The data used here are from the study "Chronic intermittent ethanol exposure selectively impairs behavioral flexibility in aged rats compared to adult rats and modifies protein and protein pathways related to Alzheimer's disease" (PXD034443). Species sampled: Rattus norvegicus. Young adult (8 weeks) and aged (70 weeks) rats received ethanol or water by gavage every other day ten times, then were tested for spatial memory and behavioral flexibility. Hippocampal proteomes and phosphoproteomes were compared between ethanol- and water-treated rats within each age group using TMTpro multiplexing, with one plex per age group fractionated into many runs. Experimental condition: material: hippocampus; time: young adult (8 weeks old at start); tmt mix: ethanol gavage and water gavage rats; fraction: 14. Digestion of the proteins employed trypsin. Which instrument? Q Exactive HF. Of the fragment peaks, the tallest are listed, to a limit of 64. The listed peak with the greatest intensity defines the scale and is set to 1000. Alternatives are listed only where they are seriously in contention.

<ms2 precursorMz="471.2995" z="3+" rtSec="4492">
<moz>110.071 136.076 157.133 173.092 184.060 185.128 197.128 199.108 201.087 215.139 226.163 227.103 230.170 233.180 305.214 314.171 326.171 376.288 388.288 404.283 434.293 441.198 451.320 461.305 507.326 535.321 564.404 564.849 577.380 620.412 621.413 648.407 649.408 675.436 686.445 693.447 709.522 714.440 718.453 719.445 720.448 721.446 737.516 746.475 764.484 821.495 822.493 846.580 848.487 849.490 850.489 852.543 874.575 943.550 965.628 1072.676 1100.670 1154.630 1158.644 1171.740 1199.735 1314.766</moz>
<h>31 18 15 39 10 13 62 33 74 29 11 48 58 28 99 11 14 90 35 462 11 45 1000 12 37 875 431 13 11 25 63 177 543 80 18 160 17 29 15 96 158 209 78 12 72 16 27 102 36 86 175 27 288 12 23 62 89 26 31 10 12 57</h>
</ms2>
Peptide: (+304.21)-VMLAELK(+304.21), probability 99%
Calculated mass: 1410.8766 Da
Error: +0.1 ppm
Bond coverage: 6 of 6
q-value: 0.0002
Residues whose order the peaks leave open: none
Peaks accounted for: 451.320 -> y(1), 226.163 -> y(1) 2+, 564.404 -> y(2), 693.447 -> y(3), 764.484 -> y(4), 404.283 -> b(1), 535.321 -> b(2), 648.407 -> b(3), 719.445 -> b(4), 848.487 -> b(5), 434.293 -> y(1)-NH3, 675.436 -> y(3)-H2O, 746.475 -> y(4)-H2O, 376.288 -> a(1), 507.326 -> a(2), 620.412 -> a(3), 157.133 -> internal LA-CO, 173.092 -> internal AE-CO, 185.128 -> internal LA, 201.087 -> internal AE, 314.171 -> internal LAE, 305.214 -> cleaved tag